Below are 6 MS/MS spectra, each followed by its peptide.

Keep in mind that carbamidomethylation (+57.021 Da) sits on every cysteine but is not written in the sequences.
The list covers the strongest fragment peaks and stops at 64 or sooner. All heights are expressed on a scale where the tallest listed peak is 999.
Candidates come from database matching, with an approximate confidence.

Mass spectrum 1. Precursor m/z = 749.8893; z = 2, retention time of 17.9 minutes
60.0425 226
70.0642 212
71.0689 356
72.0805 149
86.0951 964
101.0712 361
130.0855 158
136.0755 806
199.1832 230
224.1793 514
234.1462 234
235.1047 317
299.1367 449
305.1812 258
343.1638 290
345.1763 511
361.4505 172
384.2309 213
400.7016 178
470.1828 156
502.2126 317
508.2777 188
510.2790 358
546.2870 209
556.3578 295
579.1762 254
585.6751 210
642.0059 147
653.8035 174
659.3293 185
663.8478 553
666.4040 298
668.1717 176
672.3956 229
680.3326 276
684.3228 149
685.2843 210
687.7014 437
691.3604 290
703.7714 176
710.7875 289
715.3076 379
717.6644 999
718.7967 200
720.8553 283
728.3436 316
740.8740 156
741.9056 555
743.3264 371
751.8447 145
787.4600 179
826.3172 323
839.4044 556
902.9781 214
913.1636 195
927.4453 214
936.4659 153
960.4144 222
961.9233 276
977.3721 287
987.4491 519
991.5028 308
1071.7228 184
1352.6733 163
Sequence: RNIPFAEYPTYK
Confidence: probable
Formula: C71H103N17O19; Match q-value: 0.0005; Order taken from the database: R1-I3, P4-A6, E7-Y8, P9-Y11
Assigned peaks:
ion	m/z
imm(L/I)	86.0951
imm(Y)	136.0755
b(8)	991.5028
b(3)	384.2309
imm(P)	70.0642
y(4)	508.2777
y(6)^2+	400.7016
b(11)	1352.6733
y(1)-NH3	130.0855
precursor-H2O^2+	740.8740

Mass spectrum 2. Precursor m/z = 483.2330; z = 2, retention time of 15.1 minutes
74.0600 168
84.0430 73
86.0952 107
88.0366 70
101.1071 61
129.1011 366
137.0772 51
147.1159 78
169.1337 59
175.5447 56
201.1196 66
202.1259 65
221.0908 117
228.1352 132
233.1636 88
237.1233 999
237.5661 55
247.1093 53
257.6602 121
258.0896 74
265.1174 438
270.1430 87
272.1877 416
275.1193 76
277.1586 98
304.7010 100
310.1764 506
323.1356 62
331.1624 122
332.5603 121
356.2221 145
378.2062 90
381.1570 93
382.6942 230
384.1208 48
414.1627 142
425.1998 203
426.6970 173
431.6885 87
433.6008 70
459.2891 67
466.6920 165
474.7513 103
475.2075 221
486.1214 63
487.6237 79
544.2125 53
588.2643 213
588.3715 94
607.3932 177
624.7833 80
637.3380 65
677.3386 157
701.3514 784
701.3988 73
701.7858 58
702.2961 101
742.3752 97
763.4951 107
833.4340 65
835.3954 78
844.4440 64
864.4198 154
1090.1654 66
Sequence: TYLYDYK
Confidence: secure
Formula: C47H64N8O14; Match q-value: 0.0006; Order taken from the database: Y6-K7
Assigned peaks:
ion	m/z
a(2)	237.1233
y(5)	701.3514
y(2)	310.1764
b(2)	265.1174
y(1)-H2O	129.1011
y(4)	588.2643
y(3)	425.1998
a(1)	74.0600
y(6)	864.4198
imm(L/I)	86.0952
b(3)	378.2062
imm(K)	101.1071
b(2)-H2O	247.1093

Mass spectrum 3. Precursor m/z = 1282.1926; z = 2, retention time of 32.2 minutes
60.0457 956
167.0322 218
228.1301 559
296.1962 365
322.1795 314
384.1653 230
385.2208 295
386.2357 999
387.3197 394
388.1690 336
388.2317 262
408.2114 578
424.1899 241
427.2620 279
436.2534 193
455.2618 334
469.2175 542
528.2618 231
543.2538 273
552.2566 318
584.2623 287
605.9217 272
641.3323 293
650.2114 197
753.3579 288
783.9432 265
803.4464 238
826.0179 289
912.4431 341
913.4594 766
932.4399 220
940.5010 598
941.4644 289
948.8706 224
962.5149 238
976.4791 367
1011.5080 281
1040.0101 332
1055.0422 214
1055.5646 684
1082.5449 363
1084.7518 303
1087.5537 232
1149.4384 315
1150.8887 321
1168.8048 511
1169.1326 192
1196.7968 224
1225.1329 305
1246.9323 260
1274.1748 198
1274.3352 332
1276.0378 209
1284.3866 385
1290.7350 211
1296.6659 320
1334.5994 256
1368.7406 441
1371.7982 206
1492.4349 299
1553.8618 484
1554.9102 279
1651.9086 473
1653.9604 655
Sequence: NLNIWEAAVALPLAFHSVMPNKK
Confidence: probable
Formula: C119H187N31O30S; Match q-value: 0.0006; Order taken from the database: N1-L2, N3-I4, E6-A8, P12-A14, H16-K23
Assigned peaks:
ion	m/z
y(8)	940.5010
b(2)	228.1301
y(15)	1651.9086
y(12)	1368.7406
b(10)	1082.5449
b(8)	912.4431
b(4)	455.2618
b(5)	641.3323
b(9)	1011.5080
a(4)	427.2620
y(9)	1087.5537
y(19)^2+	1055.0422

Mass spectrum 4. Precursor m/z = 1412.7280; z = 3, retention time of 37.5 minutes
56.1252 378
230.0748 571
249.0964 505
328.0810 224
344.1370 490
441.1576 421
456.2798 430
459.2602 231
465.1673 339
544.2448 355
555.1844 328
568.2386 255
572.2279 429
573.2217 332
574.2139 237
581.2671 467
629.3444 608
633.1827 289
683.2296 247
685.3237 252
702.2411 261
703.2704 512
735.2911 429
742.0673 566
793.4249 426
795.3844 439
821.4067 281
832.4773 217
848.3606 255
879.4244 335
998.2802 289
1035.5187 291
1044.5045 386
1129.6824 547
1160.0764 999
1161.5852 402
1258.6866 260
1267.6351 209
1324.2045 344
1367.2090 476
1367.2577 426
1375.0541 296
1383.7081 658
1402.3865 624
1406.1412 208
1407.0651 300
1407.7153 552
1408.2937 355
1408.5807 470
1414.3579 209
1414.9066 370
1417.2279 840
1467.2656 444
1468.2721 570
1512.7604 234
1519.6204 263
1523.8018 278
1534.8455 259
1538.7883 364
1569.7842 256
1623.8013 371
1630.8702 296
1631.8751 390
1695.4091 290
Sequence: NDDLNYIQTLLTVSLTLHLLQADEHTLPIAADLMTSSR
Confidence: probable
Formula: C185H303N49O62S; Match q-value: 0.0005; Order taken from the database: N1-D2, D3-N5, T9-L10, T12-V13, S14-L17, H18-D23, H25-L27, P28-L33, M34-R38
Assigned peaks:
ion	m/z
y(21)^2+	1160.0764
b(2)	230.0748
y(26)-H2O^2+	1407.7153
y(25)^2+	1367.2090
y(5)	581.2671
y(27)^2+	1467.2656
internal IQTL	456.2798
b(6)	735.2911
b(5)	572.2279
b(4)-NH3	441.1576
y(11)	1161.5852
y(15)-H2O	1623.8013
precursor-NH3^3+	1407.0651
y(30)^2+	1630.8702
y(15)^2+	821.4067
y(28)^2+	1523.8018
b(7)	848.3606
y(14)	1512.7604
b(3)-NH3	328.0810

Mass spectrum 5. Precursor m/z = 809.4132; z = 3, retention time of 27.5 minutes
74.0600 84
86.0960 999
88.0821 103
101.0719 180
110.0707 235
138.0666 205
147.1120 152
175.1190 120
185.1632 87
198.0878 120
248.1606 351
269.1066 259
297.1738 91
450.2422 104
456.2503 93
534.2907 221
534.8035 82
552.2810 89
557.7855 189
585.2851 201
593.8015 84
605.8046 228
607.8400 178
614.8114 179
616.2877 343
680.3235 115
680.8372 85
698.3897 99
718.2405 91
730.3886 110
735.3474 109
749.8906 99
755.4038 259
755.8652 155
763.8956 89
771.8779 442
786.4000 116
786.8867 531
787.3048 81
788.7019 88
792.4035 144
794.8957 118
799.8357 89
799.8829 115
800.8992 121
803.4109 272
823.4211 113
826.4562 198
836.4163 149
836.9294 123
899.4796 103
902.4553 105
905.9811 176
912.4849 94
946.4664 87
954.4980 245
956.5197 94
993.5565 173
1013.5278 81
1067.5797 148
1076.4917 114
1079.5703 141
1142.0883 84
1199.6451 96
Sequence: HMTFVIGINTNMIQAGLEAHTK
Confidence: secure
Formula: C106H172N30O31S2; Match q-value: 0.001; Order taken from the database: H1-M2, T3-V5, I6-G7, L17-E18, A19-H20
Assigned peaks:
ion	m/z
imm(L/I)	86.0960
y(2)	248.1606
b(5)	616.2877
precursor-H2O^3+	803.4109
b(2)	269.1066
y(7)	755.4038
y(9)	954.4980
imm(H)	110.0707
b(11)-H2O^2+	605.8046
y(10)^2+	534.2907
y(8)	826.4562
b(10)^2+	557.7855
imm(Q)	101.0719
b(11)^2+	614.8114
y(17)^2+	905.9811
y(14)-NH3^2+	755.8652
y(1)	147.1120
b(15)^2+	836.4163
y(10)	1067.5797
b(14)-NH3^2+	792.4035
y(20)^2+	1079.5703
b(14)^2+	800.8992
b(7)	786.4000
b(12)^2+	680.3235
b(8)^2+	450.2422
b(8)	899.4796
y(6)	698.3897
b(17)-H2O^2+	912.4849
y(4)	456.2503
y(1)^2+	74.0600
b(9)	1013.5278

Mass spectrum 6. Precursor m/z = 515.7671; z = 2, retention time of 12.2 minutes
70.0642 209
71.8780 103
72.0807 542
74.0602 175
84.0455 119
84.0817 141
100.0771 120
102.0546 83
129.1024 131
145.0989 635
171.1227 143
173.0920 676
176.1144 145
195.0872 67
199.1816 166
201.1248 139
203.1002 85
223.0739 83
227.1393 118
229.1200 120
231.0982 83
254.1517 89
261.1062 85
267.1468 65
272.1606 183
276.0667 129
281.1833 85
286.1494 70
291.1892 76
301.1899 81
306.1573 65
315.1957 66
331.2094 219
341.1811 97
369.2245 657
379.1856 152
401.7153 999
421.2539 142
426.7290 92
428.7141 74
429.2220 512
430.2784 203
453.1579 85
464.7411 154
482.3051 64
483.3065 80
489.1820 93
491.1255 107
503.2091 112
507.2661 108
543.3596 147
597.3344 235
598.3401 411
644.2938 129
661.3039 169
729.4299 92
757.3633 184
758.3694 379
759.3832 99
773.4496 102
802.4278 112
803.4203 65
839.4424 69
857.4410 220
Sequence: TAVEPVCVR
Confidence: probable
Formula: C43H75N13O14S; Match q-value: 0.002; Order taken from the database: T1-A2, E4-P5, V6-C7, V8-R9
Assigned peaks:
ion	m/z
b(2)	173.0920
a(2)	145.0989
imm(V)	72.0807
imm(P)	70.0642
b(7)	757.3633
b(3)	272.1606
a(1)	74.0602
imm(E-H2O)	84.0455
y(6)	759.3832
b(3)-H2O	254.1517
imm(E)	102.0546
y(4)^2+	267.1468
Apparently also in the isolation window: EETEIVVGR/2 at m/z 516.27, with y(3) 331.2094, y(4) 430.2784, b(4) 489.1820, y(5) 543.3596, y(7) 773.4496

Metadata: Cleaved with trypsin. The data were collected using CID fragmentation.